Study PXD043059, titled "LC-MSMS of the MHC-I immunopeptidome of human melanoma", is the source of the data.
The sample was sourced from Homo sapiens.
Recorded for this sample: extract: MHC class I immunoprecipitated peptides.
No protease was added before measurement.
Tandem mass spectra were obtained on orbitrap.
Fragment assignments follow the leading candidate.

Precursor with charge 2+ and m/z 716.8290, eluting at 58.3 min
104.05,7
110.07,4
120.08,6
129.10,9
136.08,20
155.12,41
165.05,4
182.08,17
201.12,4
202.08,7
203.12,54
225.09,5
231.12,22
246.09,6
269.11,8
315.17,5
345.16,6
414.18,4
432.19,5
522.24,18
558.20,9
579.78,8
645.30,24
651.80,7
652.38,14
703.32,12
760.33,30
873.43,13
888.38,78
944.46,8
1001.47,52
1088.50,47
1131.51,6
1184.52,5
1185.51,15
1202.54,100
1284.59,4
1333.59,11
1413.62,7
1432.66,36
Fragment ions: 182.08 (y1) | 269.11 (y2) | 645.30 (y5) | 760.33 (y6) | 888.38 (y7) | 1001.47 (y8) | 1088.50 (y9) | 1202.54 (y10) | 1333.59 (y11) | 231.12 (b2) | 345.16 (b3) | 432.19 (b4) | 944.46 (b8) | 1184.52 (y10-H2O) | 1185.51 (y10-NH3) | 414.18 (b4-H2O) | 203.12 (a2) | 1432.66 (p) | 201.12 (int(SL)) | 202.08 (int(NS)) | 246.09 (int(MN)) | 315.17 (int(NSL)) | 104.05 (imm(M)) | 136.08 (imm(Y))
Match: VMNSLQDRYGSY
Assignment confidence: 99%
Runners-up: none found
Elemental formula: C61H93N17O21S
Theoretical neutral mass: 1431.6453 Da
Intensity explained: 77%
Cleavages seen: 10 of 11
Source protein: ADP-ribosylation factor GTPase-activating protein 2 (ARFGAP2, Q8N6H7)